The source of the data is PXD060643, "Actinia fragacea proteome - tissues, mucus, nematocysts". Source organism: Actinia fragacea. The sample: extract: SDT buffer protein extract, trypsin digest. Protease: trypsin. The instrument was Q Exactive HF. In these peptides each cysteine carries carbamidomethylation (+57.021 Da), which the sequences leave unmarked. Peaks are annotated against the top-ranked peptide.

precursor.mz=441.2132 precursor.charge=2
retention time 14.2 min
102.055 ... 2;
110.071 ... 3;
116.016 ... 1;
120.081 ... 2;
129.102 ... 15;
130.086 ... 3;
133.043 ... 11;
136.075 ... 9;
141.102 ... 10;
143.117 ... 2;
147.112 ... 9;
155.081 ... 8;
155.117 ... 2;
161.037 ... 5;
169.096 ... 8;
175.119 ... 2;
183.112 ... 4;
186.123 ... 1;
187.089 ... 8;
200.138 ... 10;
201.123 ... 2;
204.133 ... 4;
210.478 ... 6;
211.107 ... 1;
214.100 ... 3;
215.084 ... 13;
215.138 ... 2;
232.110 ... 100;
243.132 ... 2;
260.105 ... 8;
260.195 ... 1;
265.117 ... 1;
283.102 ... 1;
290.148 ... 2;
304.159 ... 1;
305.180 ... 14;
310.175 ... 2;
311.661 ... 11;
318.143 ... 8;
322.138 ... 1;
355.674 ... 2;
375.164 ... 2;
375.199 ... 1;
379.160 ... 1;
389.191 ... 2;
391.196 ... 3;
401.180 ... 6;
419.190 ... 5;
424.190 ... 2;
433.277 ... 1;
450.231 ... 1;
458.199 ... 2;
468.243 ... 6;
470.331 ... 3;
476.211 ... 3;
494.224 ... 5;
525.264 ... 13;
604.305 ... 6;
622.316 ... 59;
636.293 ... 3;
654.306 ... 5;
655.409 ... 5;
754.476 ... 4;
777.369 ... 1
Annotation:
| m/z | ion |
|---|---|
| 147.11 | y1 +K |
| 204.13 | y2 +G |
| 305.18 | y3 +T |
| 468.24 | y4 +Y |
| 525.26 | y5 +G |
| 622.32 | y6 +P |
| 311.66 | y6++ |
| 260.11 | b2 +CV |
| 129.10 | y1-H2O |
| 130.09 | y1-NH3 |
| 186.12 | y2-H2O |
| 450.23 | y4-H2O |
| 604.31 | y6-H2O |
| 133.04 | a1 |
| 232.11 | a2 |
| 155.08 | internal PG |
| 265.12 | internal YT |
| 318.14 | internal PGY |
| 322.14 | internal GYT |
| 379.16 | internal GYTG |
| 419.19 | internal PGYT |
| 476.21 | internal PGYTG |
| 136.08 | imm Y |
Possible sequences: {"CVPGYTGK": "99%"}
Modifications: only the fixed ones
Elemental formula: C38H60N10O12S
Monoisotopic mass: 880.4113 Da
Share of listed intensity explained: 67%
Cleavages seen: 6 of 7
Order not shown by the fragments: C1-V2